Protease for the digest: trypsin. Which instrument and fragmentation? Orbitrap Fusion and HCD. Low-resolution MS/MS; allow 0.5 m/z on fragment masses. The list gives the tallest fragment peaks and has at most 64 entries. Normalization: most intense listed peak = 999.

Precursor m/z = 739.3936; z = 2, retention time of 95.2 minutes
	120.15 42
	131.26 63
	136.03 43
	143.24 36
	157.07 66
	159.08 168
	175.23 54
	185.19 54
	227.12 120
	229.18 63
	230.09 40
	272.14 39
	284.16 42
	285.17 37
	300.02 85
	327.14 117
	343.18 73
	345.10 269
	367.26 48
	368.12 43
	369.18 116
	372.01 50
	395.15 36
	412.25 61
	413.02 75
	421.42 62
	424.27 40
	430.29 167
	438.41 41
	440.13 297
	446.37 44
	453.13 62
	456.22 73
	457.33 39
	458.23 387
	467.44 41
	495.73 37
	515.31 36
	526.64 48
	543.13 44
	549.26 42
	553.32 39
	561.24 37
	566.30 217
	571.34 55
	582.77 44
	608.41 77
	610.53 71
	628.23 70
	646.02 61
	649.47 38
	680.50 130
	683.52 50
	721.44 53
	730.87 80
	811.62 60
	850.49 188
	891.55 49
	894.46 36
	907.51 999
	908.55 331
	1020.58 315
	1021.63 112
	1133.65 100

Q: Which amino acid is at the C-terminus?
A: R, arginine.

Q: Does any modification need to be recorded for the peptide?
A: None.

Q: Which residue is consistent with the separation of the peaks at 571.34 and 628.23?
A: The residue mass of glycine (G) is 57.02, which matches the gap of 56.89.

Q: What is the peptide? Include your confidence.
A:
#1 SAADLIGLGNPFFR: 99%

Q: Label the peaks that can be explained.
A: 120.15 is immonium F, 157.07 is y1-H2O, 159.08 is b2, 175.23 is y1, 230.09 is b3, 327.14 is b4-H2O, 345.10 is b4, 430.29 is a5, 440.13 is b5-H2O, 458.23 is b5, 549.26 is y4-NH3, 553.32 is b6-H2O, 566.30 is y4, 571.34 is b6, 628.23 is b7, 680.50 is y5, 850.49 is y7, 894.46 is b10-H2O, 907.51 is y8, 908.55 is y8 13C, 1020.58 is y9, 1021.63 is y9 13C, 1133.65 is y10